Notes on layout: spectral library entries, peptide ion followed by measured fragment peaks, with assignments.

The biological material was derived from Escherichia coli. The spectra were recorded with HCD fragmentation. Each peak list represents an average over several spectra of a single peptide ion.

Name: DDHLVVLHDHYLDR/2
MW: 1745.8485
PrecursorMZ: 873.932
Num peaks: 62
129.102 3
129.728 3
138.066 2
140.736 3
147.112 2
156.077 7
175.119 33 y1
223.155 5
281.087 1
290.145 4 y2
332.208 3
340.124 4 a3
350.109 19 b3-H2O
351.100 2
368.120 100 b3
403.229 4 y3
435.198 2
453.208 15 a4
463.193 7 b4-H2O
464.182 2
481.204 76 b4
552.277 7 a5
562.260 5 b5-H2O
566.294 7 y4
580.272 57 b5
584.295 2 y9^2
633.831 4 y10^2
651.347 3 a6
661.329 3 b6-H2O
679.340 32 b6
686.327 2 y5-NH3
690.377 7 y11^2
703.352 57 y5
750.396 2 y12-NH3^2
758.904 24 y12^2
764.429 2 a7
781.327 3
792.425 12 b7
816.417 7 y13^2
818.378 19 y6
864.925 11 precursor-H2O^2
865.425 13 precursor-NH3^2
894.409 4
901.487 2 a8
929.481 4 b8
938.417 2 y7-NH3
955.437 47 y7
993.475 5
1044.510 8 b9
1050.510 2 y8-H2O
1051.500 2 y8-NH3
1068.521 51 y8
1092.548 5
1149.580 2 y9-H2O
1150.573 3 y9-NH3
1167.590 64 y9
1206.620 2
1248.649 2 y10-H2O
1249.638 3 y10-NH3
1266.659 54 y10
1379.743 16 y11
1572.738 6 b13
Confidence: 99%

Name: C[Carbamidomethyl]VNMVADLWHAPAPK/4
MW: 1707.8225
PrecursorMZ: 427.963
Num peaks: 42
120.081 24
129.103 22 y1-H2O
130.087 9 y1-NH3
133.043 14 a1
141.066 5
141.102 10
147.113 19 y1
159.077 4 int. AD-CO
159.092 34 imm. W
187.072 5 int. AD
187.089 4
201.124 10
209.104 13 int. HA
215.085 9
226.155 15 y2-H2O
232.112 48 a2
243.081 4
244.166 65 y2
259.123 4
260.107 35 b2
310.680 9 y6^2
315.203 6 y3
324.146 7 int. WH
346.156 5 a3
356.139 5 b3-H2O
359.029 11
374.150 100 b3
377.194 10 int. HAPA
403.720 8 y7^2
412.256 33 y4
417.192 4
460.261 5 y8^2
477.196 4 a4
483.293 23 y5
505.190 21 b4
517.774 4 y9^2
553.293 8 y10^2
595.299 5
620.352 23 y6
694.332 9
806.431 9 y7
862.422 5
Confidence: 99%